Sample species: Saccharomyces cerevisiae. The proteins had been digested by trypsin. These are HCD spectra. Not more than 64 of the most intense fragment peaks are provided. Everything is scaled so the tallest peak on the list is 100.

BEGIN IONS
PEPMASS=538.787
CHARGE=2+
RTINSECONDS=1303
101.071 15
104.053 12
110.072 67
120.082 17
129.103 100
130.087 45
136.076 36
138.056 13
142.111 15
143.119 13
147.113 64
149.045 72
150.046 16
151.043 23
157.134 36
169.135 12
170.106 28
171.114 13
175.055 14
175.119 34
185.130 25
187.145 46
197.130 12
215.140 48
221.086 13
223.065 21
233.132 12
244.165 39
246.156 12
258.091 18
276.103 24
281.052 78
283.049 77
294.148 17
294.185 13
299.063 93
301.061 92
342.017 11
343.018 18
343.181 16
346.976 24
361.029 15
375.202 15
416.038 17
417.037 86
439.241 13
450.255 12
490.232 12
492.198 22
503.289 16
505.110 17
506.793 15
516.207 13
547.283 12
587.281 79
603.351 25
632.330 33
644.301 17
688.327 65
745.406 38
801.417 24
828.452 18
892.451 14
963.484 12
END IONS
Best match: LAM(+15.99)LEEQVK
Match probability: 0.99
Also possible: -
Mods: oxidation on M3
Chemical formula: C46H81N11O16S
Calculated monoisotopic mass: 1075.5583 Da
Explained intensity: 23%
Cleavages seen: 6 of 8
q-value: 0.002
Taxon: Saccharomyces cerevisiae
Precursor neutral mass: 1075.559 Da
Peptide ends: one end was not made by the enzyme
Residues whose order the peaks leave open: E6-V8
Explained peaks:
101.071,immonium Q
104.053,immonium M
129.103,y1-H2O
130.087,y1-NH3
147.113,y1
157.134,a2
185.130,b2
503.289,y4
506.793,p-CH4SO²⁺
632.330,y5
745.406,y6
828.452,y7-CH4SO
892.451,y7
963.484,y8